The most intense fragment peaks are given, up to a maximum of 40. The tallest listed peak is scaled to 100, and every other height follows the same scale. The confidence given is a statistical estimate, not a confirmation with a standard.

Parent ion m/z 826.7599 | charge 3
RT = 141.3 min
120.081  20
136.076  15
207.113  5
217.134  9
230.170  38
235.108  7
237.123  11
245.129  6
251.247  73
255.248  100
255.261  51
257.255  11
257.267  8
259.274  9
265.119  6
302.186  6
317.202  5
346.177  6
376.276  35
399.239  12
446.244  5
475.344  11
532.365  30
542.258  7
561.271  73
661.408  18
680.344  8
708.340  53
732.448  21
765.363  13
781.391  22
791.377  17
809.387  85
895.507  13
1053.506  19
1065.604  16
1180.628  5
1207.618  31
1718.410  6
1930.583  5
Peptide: (tmt)-SEDFTPFM(ox)VNGIYAEGVK(tmt) - 0.99
Molecular formula: C107[13C]8H174N22[15N]2O34S
Intensity explained: 60%
Bond coverage: 13 of 17
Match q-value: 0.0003
From protein: Profilin (MGAL_10B051314, A0A8B6E3S0)
Protein positions: 136-153
Neutral mass: 2477.258 Da
Ions assigned: 376.276 = y1+, 475.344 = y2+, 532.365 = y3+, 661.408 = y4+, 732.448 = y5+, 895.507 = y6+, 1065.604 = y8+, 317.202 = b1+, 446.244 = b2+, 561.271 = b3+, 708.340 = b4+, 809.387 = b5+, 1053.506 = b7+, 791.377 = b5-H2O+, 680.344 = a4+, 781.391 = a5+, 207.113 = YA-CO internal, 217.134 = PF-CO internal, 235.108 = YA internal, 245.129 = PF internal, 346.177 = FTP internal, 120.081 = immonium F, 136.076 = immonium Y, 230.170 = whole tag

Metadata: The sample originates from Mytilus galloprovincialis. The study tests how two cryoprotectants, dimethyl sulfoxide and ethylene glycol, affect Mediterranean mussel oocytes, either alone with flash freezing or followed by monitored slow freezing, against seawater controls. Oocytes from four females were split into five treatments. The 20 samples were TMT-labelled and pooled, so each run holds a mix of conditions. Experimental condition: material: oocytes; multiplexed conditions: seawater control, DMSO 1.5 M, ethylene glycol 1.5 M, each cryoprotectant with flash freezing or monitored slow freezing; fraction: 4. The sample was digested using trypsin. Instrument = LTQ Orbitrap Elite.